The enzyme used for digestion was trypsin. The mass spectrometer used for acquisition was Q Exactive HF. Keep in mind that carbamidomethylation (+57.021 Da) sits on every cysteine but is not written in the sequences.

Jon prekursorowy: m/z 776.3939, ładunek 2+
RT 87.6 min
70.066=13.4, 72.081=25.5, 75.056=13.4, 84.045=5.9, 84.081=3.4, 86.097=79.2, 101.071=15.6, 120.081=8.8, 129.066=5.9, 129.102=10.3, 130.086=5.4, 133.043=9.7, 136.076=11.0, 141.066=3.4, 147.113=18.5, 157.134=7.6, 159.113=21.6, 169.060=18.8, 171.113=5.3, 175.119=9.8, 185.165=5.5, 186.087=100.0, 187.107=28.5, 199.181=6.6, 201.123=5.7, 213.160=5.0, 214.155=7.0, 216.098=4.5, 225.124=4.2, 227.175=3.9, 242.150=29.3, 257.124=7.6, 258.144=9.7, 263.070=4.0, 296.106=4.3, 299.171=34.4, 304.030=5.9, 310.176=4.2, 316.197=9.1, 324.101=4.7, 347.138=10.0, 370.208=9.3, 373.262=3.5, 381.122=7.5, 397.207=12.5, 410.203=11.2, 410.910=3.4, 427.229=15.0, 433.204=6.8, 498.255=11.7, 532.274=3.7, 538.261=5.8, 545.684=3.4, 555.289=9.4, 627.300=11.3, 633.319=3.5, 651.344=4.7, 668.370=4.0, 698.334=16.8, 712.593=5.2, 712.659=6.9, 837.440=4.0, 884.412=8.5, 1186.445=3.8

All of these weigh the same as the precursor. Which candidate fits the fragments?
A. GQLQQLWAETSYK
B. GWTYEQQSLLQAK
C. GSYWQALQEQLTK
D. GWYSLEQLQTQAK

Select A (GQLQQLWAETSYK).

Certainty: secure
Matched peaks:
186.087	b2
86.097	imm L/I
299.171	b3
242.150	int. QL
169.060	b2-NH3
147.113	y1
698.334	y6
101.071	imm Q
427.229	b4
397.207	y3
498.255	y4
627.300	y5
410.203	b4-NH3
136.076	imm Y
129.102	y1-H2O
555.289	b5
370.208	int. QLQ
884.412	y7
257.124	int. QQ
214.155	int. QL-CO
84.045	imm E-H2O
538.261	b5-NH3
130.086	y1-NH3
651.344	b6-NH3
310.176	y2
668.370	b6
84.081	imm K-NH3